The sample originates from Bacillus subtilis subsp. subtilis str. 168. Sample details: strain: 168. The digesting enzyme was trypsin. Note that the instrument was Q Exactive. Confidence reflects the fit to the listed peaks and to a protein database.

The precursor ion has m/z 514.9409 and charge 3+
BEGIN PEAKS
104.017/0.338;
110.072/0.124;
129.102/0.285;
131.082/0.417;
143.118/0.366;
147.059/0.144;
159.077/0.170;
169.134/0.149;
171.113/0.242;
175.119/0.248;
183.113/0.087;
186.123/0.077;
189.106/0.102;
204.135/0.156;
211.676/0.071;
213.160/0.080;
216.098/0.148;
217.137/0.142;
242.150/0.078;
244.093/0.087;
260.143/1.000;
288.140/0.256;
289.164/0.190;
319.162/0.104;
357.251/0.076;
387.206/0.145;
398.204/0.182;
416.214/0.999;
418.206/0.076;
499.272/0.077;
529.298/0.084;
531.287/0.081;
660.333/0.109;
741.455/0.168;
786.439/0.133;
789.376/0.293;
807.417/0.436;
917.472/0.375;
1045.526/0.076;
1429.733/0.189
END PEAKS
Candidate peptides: {"LGLENVKEELENR": "99%"}
Precursor error: -2.6 ppm | Matched intensity: 25% | Bonds covered: 9 of 12 | Taxon: Bacillus subtilis | Precursor neutral mass: 1541.801 Da
Labelled peaks:
143.118 a2
171.113 b2
175.119 y1
289.164 y2
418.206 y3
531.287 y4
660.333 y5
789.376 y6
917.472 y7
1429.733 y12